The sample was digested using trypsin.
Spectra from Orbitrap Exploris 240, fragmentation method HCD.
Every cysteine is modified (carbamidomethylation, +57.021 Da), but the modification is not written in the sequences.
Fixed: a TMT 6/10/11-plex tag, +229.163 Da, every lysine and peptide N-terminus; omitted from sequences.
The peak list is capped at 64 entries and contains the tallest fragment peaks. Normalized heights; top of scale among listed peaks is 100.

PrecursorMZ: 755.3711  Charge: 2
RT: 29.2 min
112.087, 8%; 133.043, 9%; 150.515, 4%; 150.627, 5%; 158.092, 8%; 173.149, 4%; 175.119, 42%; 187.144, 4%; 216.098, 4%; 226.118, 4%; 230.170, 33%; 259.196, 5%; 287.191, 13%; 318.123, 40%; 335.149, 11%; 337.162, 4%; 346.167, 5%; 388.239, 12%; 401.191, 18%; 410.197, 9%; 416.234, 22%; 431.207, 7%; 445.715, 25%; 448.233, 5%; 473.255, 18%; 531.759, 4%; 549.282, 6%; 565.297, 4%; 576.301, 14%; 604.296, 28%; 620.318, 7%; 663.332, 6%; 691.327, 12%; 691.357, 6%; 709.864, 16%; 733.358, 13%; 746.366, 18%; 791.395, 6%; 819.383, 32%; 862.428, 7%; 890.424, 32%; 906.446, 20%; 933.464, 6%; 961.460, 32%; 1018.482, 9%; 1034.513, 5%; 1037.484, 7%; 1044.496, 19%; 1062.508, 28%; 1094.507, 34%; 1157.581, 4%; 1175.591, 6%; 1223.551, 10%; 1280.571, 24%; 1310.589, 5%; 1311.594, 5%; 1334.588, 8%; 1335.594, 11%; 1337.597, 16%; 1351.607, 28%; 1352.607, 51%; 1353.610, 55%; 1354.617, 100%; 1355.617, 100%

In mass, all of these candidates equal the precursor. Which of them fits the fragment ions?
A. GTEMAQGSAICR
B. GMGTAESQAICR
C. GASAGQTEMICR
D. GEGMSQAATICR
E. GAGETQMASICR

It is D, GEGMSQAATICR.

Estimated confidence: firm, 99%
Peak annotations: 175.119 y1, 318.123 y2-NH3, 1094.507 y10, 230.170 tag ion, 961.460 b8, 890.424 b7, 819.383 b6, 1062.508 b9, 604.296 b4, 416.234 b2, 906.446 y8, 1044.496 b9-H2O, 746.366 precursor-H2O++, 473.255 b3, 576.301 a4, 287.191 b1, 388.239 a2, 691.327 b5, 335.149 y2, 1223.551 y11, 133.043 imm. C(cam), 112.087 imm. R-NH3, 158.092 y1-NH3, 431.207 y3-NH3, 1037.484 y9, 620.318 y5, 862.428 a7, 791.395 a6, 549.282 y4, 1175.591 b10, 933.464 a8, 691.357 y6, 663.332 a5, 448.233 y3, 1034.513 a9, 259.196 a1, 1157.581 b10-H2O, 216.098 int(SQ)